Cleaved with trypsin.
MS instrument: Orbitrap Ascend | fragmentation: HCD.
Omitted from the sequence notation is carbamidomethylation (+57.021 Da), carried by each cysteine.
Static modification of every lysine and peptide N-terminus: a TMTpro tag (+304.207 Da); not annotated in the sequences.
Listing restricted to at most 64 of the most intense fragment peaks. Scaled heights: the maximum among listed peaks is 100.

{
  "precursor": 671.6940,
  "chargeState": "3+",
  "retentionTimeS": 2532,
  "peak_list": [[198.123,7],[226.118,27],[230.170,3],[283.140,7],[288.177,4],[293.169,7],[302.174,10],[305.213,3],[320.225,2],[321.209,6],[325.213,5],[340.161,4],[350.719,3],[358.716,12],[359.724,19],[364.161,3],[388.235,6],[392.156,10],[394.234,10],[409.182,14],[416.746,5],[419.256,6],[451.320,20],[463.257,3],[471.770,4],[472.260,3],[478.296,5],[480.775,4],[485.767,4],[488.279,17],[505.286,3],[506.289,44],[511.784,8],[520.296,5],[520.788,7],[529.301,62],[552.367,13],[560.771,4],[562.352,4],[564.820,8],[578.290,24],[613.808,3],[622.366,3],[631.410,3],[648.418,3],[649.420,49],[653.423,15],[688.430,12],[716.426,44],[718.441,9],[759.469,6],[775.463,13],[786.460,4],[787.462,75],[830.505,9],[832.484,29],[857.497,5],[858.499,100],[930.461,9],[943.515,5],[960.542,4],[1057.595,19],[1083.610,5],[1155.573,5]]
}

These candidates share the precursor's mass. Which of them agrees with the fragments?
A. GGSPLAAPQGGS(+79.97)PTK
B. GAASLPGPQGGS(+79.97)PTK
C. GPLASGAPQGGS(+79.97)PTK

GGSPLAAPQGGS(+79.97)PTK, labeled A. The b and y ions that match come to 14 for A, 9 for B and 11 for C.

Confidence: very strong
Peak identities:
451.32 → y1+
552.37 → y2+
649.42 → y3+
325.21 → y3++
930.46 → y6+
1155.57 → y8+
578.29 → y8++
613.81 → y9++
419.26 → b2+
506.29 → b3+
716.43 → b5+
787.46 → b6+
858.50 → b7+
1083.61 → b9+
631.41 → y3-H2O+
718.44 → y4-H3PO4+
359.72 → y4-H3PO4++
775.46 → y5-H3PO4+
388.24 → y5-H3PO4++
832.48 → y6-H3PO4+
416.75 → y6-H3PO4++
960.54 → y7-H3PO4+
480.78 → y7-H3PO4++
1057.60 → y8-H3PO4+
529.30 → y8-H3PO4++
564.82 → y9-H3PO4++
488.28 → b3-H2O+
478.30 → a3+
688.43 → a5+
759.47 → a6+
830.51 → a7+
198.12 → int PQ-CO
226.12 → int PQ
283.14 → int PQG
340.16 → int PQGG
305.21 → intact tag